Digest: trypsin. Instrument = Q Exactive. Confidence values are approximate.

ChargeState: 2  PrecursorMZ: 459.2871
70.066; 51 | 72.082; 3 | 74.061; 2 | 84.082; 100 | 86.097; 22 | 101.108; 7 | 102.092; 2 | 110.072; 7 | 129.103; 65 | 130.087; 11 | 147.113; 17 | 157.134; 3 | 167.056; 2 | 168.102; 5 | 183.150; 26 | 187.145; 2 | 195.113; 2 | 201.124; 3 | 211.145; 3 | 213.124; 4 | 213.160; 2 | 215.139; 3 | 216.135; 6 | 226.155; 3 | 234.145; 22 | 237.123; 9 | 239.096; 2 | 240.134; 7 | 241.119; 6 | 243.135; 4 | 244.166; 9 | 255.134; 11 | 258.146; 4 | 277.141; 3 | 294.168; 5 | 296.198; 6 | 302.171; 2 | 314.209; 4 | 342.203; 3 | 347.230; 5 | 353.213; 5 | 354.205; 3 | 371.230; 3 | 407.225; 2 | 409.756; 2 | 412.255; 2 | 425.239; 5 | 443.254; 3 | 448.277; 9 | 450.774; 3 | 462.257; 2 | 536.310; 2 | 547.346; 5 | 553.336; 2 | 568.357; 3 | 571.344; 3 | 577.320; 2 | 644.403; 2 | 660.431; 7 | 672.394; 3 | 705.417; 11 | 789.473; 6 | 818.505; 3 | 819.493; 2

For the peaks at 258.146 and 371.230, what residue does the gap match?
The match is leucine or isoleucine (L/I): gap 113.084, residue mass 113.084.

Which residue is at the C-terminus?
K = lysine.

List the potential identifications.
#1 KEIVTISK 99%

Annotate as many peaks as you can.
72.08: Imm-V; 74.06: Imm-T; 84.08: Imm-K-NH3; 86.10: Imm-L/I; 101.11: a(1); 129.10: y(1)-H2O; 130.09: y(1)-NH3; 147.11: y(1); 216.14: y(2)-H2O; 234.15: y(2); 240.13: b(2)-H2O; 241.12: b(2)-NH3; 258.15: b(2); 296.20: internal IVT-H2O; 302.17: internal TIS; 314.21: internal IVT; 342.20: internal EIV; 347.23: y(3); 354.21: b(3)-NH3; 371.23: b(3); 443.25: internal EIVT; 448.28: y(4); 450.77: parent-NH3++; 547.35: y(5); 553.34: b(5)-H2O; 571.34: b(5); 660.43: y(6); 789.47: y(7)